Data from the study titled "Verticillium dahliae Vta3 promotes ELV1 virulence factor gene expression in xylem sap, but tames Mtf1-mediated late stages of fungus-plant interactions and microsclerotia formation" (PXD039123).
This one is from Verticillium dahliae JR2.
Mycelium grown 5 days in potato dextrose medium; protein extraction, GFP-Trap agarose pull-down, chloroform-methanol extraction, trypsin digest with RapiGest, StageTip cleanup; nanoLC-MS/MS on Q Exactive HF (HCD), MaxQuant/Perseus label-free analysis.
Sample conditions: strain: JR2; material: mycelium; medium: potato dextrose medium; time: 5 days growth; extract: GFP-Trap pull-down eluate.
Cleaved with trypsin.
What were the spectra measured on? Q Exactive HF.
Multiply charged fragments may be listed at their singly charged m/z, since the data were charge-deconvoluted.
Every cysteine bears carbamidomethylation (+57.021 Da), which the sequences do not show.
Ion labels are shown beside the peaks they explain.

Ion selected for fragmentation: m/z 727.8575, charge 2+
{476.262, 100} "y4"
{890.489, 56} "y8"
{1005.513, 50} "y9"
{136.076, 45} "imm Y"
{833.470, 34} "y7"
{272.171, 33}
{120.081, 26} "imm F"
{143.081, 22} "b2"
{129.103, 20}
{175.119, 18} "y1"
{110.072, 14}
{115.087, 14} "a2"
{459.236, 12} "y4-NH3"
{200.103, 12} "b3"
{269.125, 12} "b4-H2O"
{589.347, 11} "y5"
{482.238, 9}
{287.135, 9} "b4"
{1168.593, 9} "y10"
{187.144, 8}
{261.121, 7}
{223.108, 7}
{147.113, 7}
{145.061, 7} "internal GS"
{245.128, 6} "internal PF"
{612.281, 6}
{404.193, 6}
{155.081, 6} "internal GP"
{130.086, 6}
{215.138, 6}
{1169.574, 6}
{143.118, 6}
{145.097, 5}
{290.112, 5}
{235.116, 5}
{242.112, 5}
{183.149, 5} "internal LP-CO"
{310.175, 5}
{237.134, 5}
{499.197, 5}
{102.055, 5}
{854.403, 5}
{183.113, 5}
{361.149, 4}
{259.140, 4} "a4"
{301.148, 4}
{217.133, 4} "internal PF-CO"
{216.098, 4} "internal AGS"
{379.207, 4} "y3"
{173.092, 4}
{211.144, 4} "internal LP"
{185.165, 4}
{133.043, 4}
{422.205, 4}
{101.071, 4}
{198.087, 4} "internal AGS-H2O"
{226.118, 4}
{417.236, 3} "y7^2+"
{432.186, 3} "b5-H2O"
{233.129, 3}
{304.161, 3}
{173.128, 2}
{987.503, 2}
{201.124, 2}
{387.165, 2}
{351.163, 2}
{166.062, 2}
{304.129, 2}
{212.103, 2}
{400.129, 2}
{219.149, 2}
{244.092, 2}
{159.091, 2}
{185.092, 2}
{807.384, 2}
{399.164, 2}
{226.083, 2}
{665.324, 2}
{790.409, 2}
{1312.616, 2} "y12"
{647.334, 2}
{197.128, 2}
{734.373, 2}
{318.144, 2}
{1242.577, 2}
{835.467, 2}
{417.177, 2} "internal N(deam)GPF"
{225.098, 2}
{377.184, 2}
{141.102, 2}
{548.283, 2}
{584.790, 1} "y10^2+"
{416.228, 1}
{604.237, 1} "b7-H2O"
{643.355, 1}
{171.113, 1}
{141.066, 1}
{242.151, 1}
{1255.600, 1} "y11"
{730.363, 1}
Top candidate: AAGSYN(deam)GPFLPGFR (confidence 99%)
Mods: deamidation on N6
Theoretical neutral mass: 1453.6990 Da
Order taken from the database: P8-F9, G12-F13